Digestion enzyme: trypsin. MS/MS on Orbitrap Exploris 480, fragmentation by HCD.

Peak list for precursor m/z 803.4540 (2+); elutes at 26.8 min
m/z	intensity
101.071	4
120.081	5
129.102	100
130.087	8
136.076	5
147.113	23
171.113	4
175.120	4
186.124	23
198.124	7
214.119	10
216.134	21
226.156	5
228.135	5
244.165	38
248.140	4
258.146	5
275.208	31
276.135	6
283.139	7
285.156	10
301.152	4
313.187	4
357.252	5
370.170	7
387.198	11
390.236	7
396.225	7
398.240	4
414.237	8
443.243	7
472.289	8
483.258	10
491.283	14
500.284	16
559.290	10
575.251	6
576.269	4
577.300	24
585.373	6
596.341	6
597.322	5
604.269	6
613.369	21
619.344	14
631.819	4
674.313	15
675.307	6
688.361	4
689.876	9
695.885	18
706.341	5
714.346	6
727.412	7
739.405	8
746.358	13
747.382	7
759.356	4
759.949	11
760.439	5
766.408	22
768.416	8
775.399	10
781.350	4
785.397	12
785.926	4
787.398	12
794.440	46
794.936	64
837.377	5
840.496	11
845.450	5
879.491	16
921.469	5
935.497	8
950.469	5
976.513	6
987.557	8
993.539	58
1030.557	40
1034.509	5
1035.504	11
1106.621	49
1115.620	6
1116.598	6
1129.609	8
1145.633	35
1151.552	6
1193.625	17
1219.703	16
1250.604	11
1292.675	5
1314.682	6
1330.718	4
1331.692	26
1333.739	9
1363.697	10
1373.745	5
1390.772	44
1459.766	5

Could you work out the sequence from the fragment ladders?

The precursor appears at m/z 803.4540 with charge 2+; its neutral mass is 1604.893 Da.

y ladder from the C-terminus, baseline water + proton = 19.018:
y1 147.113: +128.095 = K
y2 275.208: +128.095 = K
y3 390.236: +115.028 = D
y4 491.283: +101.047 = T
y5 619.344: +128.061 = Q
y6 766.408: +147.064 = F
y7 879.491: +113.083 = L/I
y8 993.539: +114.048 = N
y9 1106.621: +113.082 = L/I
y10 1219.703: +113.082 = L/I
y11 1333.739: +114.036 = N
y12 1390.772: +57.033 = G
From the end of the y ladder to the whole peptide (MH+): 215.13 = a gap that could be K + S

b-ion ladder, read starting at the N-terminus, from a single proton (1.007):
b2 216.134: +215.127 = a gap that could be K + S
b4 387.198: +171.064 = a gap that could be G + N
b5 500.284: +113.086 = L/I
b6 613.369: +113.085 = L/I
b7 727.412: +114.043 = N
b8 840.496: +113.084 = L/I
b9 987.557: +147.061 = F
b10 1115.620: +128.063 = Q
b12 1331.692: +216.072 = a gap that could be D + T, or E + S
From the final b ion to the whole peptide (MH+ minus water): 256.20 = tentatively K + K

From these steps alone: [215.127 Da]GNLLNLFQTDKK. Read L as L or I.

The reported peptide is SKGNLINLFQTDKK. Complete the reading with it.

215.127: SK, 215.127 by calculation
Peptide mass: 1604.889 Da (calculated).

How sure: 0.99
Fragment annotation:
101.07: immonium Q
120.08: immonium F
129.10: y(1)-H2O+
130.09: y(1)-NH3+
147.11: y(1)+
186.12: internal-KG
198.12: b(2)-H2O+
216.13: b(2)+
228.14: internal-NL
248.14: internal-FQ-CO
275.21: y(2)+
276.14: internal-FQ
285.16: internal-GNL
370.17: b(4)-NH3+
387.20: b(4)+
390.24: y(3)+
398.24: internal-GNLI
472.29: a(5)+
483.26: b(5)-NH3+
491.28: y(4)+
500.28: b(5)+
585.37: a(6)+
596.34: b(6)-NH3+
613.37: b(6)+
619.34: y(5)+
695.89: y(12)++
727.41: b(7)+
766.41: y(6)+
794.44: p-H2O++
794.94: p-NH3++
840.50: b(8)+
879.49: y(7)+
976.51: y(8)-NH3+
987.56: b(9)+
993.54: y(8)+
1106.62: y(9)+
1115.62: b(10)+
1219.70: y(10)+
1314.68: b(12)-NH3+
1331.69: b(12)+
1333.74: y(11)+
1373.75: y(12)-NH3+
1390.77: y(12)+